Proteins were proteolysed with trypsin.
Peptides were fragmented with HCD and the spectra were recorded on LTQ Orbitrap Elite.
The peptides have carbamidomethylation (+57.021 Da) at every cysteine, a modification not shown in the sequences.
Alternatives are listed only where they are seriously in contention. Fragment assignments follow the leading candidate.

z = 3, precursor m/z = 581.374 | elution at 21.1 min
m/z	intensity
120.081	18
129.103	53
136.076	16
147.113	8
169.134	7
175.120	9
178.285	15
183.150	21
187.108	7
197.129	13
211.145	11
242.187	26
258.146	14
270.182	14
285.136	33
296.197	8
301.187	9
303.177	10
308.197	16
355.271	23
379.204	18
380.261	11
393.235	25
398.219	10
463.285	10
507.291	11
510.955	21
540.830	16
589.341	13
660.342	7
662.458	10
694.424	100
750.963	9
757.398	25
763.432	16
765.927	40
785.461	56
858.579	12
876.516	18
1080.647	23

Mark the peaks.
y1 +R = 175.120 | y5 = 589.341 | y7 +PV = 785.461 | y7++ = 393.235 | y10 +PVV = 1080.647 | y10++ = 540.830 | y13++ +PPI = 694.424 | y13+++ = 463.285 | y14++ +L = 750.963 | b2 +LK = 242.187 | b3 +L = 355.271 | b6 +PPI = 662.458 | b7++ +P = 380.261 | b8 +V = 858.579 | b3-H2O++ = 169.134 | internal LP-CO = 183.150 | internal VS = 187.108 | internal PV = 197.129 | internal LP = 211.145 | internal VSA = 258.146 | internal PVV = 296.197 | internal LPP = 308.197

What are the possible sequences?
LKLPPIPVVPVSAQKR, confident